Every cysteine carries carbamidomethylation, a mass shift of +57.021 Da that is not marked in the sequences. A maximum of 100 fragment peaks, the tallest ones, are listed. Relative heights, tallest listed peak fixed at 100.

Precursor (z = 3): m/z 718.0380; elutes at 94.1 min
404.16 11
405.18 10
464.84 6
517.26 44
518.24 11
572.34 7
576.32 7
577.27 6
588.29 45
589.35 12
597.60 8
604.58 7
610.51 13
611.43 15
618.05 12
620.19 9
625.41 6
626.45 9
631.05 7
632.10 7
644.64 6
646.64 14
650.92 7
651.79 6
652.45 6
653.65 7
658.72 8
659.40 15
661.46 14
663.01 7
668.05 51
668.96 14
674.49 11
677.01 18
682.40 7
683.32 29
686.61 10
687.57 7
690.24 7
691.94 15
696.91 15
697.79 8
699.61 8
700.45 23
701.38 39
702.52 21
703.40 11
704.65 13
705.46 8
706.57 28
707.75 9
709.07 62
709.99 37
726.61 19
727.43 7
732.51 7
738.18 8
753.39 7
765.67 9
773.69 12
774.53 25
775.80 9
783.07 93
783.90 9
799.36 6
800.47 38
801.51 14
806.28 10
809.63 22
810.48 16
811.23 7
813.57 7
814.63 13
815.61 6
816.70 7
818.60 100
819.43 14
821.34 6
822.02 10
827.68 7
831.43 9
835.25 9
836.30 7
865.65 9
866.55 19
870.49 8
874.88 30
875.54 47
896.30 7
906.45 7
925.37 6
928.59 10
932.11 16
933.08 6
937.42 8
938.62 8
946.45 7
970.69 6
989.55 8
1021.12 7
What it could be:
1. HTLADAEQTQGSLVLAINDR (almost certain)
Monoisotopic mass: 2151.0920 Da
Share of listed intensity explained: 40%
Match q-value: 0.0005
Measured neutral mass: 2151.092 Da
Order taken from the database: H1-A4, D5-S12
Assignments: 404.16 [y(3)]; 517.26 [y(4)]; 518.24 [y(4) M+1]; 588.29 [y(5)]; 589.35 [y(5) M+1]; 611.43 [b(12)-H2O 2+]; 620.19 [b(12) 2+]; 668.05 [b(13)-H2O 2+]; 677.01 [b(13) 2+]; 701.38 [y(6)]; 702.52 [y(6) M+1]; 726.61 [b(14) 2+]; 783.07 [b(15) 2+]; 800.47 [y(7)]; 801.51 [y(7) M+1]; 818.60 [b(16) 2+]; 865.65 [y(16) 2+]; 874.88 [b(17) 2+]; 932.11 [b(18) 2+]; 989.55 [b(19) 2+]

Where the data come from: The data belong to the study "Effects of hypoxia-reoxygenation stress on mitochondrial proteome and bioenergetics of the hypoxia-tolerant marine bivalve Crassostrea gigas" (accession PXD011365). The sample was sourced from Magallana gigas. Experimental condition: material: gill mitochondria; extract: phosphoprotein-enriched mitochondrial proteins. The digesting enzyme was trypsin. Ions fragmented via CID. Fragment m/z values are accurate only to about 0.5.